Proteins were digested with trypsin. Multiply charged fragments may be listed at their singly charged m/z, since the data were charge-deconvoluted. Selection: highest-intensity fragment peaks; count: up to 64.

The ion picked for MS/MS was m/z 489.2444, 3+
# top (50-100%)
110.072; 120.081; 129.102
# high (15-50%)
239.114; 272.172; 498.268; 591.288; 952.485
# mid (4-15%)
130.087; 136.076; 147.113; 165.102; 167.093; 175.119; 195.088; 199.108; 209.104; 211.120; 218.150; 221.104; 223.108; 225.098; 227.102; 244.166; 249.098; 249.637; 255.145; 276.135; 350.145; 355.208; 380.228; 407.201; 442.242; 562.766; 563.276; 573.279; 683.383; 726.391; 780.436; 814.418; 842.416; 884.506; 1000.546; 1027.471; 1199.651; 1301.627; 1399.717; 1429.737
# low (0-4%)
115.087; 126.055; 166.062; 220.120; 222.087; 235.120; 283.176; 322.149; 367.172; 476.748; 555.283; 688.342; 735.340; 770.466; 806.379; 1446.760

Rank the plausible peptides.
* FQTHPENGLSHAK	99%

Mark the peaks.
147.113 → y1
218.150 → y2
355.208 → y3
442.242 → y4
726.391 → y7
952.485 → y9
476.748 → y9(2+)
276.135 → b2
129.102 → y1-18
130.087 → y1-17
367.172 → internal QTH
110.072 → H immonium
120.081 → F immonium

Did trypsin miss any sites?
There are none.

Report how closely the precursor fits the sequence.
The m/z should be 489.2443 in theory, so the error is +0.3 ppm.

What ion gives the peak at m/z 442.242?
The signal at m/z 442.242 is annotated y4: the last 4 residues (SHAK), charge 1+.